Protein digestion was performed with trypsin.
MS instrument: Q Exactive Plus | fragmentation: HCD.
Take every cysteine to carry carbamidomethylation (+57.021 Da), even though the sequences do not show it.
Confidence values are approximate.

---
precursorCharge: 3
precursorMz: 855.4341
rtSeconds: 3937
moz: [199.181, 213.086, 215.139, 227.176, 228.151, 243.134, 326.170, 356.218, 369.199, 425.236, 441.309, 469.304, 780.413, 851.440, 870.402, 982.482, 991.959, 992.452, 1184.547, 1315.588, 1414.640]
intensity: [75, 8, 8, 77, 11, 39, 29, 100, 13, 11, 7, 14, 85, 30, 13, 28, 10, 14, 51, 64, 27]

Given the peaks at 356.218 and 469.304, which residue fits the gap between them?
The gap is 113.086, which matches leucine or isoleucine (L/I), residue mass 113.084.

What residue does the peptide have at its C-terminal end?
R, that is, arginine.

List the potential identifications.
LLELLGGEPDLVMSDMAPNTVGHR
Confidence: 99%

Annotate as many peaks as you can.
* 369.199 = y3 +GHR
* 780.413 = y7
* 851.440 = y8 +A
* 982.482 = y9 +M
* 1184.547 = y11 +SD
* 1315.588 = y12 +M
* 1414.640 = y13 +V
* 870.402 = y16++ +PDL
* 991.959 = y19++ +GGE
* 227.176 = b2 +LL
* 356.218 = b3 +E
* 469.304 = b4 +L
* 199.181 = a2
* 441.309 = a4
* 213.086 = internal-PD
* 215.139 = internal-LE-CO
* 243.134 = internal-LE
* 326.170 = internal-PDL
* 425.236 = internal-PDLV
* 992.452 = y19++ isotope

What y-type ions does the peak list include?
y3, y7, y8, y9, y11, y12, y13, y16 and y19.

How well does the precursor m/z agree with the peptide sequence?
m/z (calc) = 855.4331; error = +1.2 ppm.